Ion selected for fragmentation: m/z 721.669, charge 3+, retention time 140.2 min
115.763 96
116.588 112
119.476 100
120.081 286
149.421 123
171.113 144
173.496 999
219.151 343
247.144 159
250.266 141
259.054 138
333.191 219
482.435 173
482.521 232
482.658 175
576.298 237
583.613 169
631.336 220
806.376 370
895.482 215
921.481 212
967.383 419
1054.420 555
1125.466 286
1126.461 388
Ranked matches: {"VFSDIIYTVASC(cm)TENEASR": "highly likely, 90%"}
Modifications: carboxymethylation on C12
Intensity explained: 52%
Precursor neutral mass: 2161.985 Da
Marked peaks: 120.081 (imm F) | 171.113 (int(VA)) | 219.151 (a2) | 247.144 (b2) | 333.191 (y3) | 806.376 (y7) | 921.481 (b8-H2O) | 967.383 (y8) | 1054.420 (y9) | 1125.466 (y10) | 1126.461 (y10 isotope)

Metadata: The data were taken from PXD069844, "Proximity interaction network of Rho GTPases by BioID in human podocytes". Source species: Homo sapiens. Recorded for this sample: material: immortalized podocytes, streptavidin pulldown; treatment: BioID bait Rac1; genotype: wild type. The proteins had been digested by trypsin. The mass spectrometer used for acquisition was Orbitrap Fusion.